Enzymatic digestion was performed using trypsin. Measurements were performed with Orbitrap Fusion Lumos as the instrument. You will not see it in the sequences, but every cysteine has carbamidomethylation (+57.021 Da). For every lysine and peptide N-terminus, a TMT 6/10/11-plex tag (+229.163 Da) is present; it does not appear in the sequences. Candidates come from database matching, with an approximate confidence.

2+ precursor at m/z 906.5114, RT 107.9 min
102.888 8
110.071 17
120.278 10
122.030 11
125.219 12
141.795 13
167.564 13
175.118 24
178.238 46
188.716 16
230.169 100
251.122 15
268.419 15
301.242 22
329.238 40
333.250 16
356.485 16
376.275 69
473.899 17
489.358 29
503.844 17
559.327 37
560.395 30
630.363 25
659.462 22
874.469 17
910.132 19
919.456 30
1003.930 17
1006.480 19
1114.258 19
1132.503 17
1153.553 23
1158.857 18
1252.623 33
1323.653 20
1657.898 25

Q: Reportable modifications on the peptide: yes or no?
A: The answer is no.

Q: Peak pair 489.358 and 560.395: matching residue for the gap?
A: The spacing of 71.037 matches alanine (A), whose residue mass is 71.037.

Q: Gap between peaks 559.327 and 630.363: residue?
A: The interval measures 71.036 and matches alanine (A), residue mass 71.037.

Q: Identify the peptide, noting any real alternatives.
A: VTEASSDSFVAIK
Reliability: 99%

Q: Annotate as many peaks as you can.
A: 230.169 is whole tag, 301.242 is a1, 329.238 is b1, 376.275 is y1, 489.358 is y2, 559.327 is b3, 560.395 is y3, 630.363 is b4, 659.462 is y4, 919.456 is b7, 1006.480 is b8, 1153.553 is b9, 1252.623 is b10, 1323.653 is b11

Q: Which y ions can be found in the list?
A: y1, y2, y3 and y4.

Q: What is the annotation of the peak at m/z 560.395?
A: It is y3 at m/z 560.395: the last 3 residues (AIK), charge 1+.

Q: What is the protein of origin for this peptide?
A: UBX domain-containing protein 4 (UBXN4, A0ABI7ZAM2), residues 45 to 57.